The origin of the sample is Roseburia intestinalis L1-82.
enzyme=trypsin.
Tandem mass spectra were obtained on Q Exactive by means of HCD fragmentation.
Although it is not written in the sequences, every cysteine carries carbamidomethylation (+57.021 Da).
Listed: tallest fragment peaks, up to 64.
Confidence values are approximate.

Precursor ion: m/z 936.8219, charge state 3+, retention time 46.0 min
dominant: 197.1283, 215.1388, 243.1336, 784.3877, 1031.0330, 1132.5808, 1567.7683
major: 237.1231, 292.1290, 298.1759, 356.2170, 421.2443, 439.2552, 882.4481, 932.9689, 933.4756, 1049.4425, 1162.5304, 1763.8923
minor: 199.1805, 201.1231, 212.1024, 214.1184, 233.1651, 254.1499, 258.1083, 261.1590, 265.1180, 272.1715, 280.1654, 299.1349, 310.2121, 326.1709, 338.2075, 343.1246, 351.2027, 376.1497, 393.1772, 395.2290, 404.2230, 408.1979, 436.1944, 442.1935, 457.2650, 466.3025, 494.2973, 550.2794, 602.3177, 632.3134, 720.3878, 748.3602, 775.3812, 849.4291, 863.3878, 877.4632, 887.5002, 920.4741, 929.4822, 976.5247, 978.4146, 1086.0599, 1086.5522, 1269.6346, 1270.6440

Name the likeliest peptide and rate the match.
EILTYQPVTPVPNSHPSVEGIFMPR
Certainty: confident

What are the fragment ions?
197.13: int(PV)
201.12: int(VT)
212.10: int(PN)
215.14: a2
233.17: int(IF-CO)
237.12: int(TY-CO)
243.13: b2
261.16: int(IF)
265.12: int(TY)
272.17: y2
280.17: int(PVT-H2O)
292.13: int(YQ)
298.18: int(PVT)
299.13: int(PNS)
338.21: b3-H2O
356.22: b3
393.18: int(TYQ)
395.23: int(PVTP)
436.19: int(PNSH)
439.26: b4-H2O
457.27: b4
494.30: int(PVTPV)
550.28: y4
602.32: b5-H2O
632.31: int(PVPNSH)
720.39: y6
775.38: y14-H2O++
784.39: y14++
849.43: y7
882.45: y16++
932.97: y17++
933.48: y17++ isotope
1031.03: y19++
1086.06: y20-H2O++
1086.55: y20-NH3++
1132.58: y10
1269.63: y11
1270.64: y11 isotope
1567.77: y14
1763.89: y16

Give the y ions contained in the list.
y2, y4, y6, y7, y10, y11, y14, y16, y17 and y19.

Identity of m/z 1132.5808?
The peak at m/z 1132.5808 belongs to y10, i.e. the last 10 residues (PSVEGIFMPR), charge 1+.